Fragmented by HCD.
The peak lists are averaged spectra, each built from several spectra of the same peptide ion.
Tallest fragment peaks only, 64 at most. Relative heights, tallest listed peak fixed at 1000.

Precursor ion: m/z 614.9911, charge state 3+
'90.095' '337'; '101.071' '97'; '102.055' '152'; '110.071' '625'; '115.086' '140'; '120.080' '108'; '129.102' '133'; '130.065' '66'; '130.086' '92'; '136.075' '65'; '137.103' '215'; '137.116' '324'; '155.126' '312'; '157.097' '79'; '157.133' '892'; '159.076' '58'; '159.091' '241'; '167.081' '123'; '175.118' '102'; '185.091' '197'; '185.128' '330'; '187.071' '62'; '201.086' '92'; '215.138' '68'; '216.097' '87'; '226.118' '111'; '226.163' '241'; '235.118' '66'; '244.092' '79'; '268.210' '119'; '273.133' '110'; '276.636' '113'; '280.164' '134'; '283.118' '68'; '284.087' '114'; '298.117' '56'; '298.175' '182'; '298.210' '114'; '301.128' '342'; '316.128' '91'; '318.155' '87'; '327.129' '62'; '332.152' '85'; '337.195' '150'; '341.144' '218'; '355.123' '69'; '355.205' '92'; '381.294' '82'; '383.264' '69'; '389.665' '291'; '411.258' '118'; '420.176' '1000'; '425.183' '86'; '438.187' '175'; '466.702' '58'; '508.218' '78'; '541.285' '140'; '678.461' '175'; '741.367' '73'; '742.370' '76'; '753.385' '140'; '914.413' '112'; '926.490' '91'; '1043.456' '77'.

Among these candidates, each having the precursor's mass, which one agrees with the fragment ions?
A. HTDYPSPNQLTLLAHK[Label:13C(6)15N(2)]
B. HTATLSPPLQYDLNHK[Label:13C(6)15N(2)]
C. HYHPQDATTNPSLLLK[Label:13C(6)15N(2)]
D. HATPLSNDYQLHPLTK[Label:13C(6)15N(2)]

Choice C, HYHPQDATTNPSLLLK[Label:13C(6)15N(2)]. Ion matches (b and y): 1 for A, 1 for B, 9 for C and 2 for D.

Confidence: confident, 99%
Peaks accounted for:
imm(Q)	101.071
imm(H)	110.071
imm(Y)	136.075
y1-H2O	137.116
y1	155.126
y2	268.210
a2	273.133
int(PSL-H2O)	280.164
b2-H2O	283.118
int(PSL)	298.175
b2	301.128
b5 2+	332.152
int(PQD)	341.144
y3	381.294
b6 2+	389.665
int(PSLL)	411.258
b3-H2O	420.176
b7 2+	425.183
b3	438.187
b8-H2O 2+	466.702
y6	678.461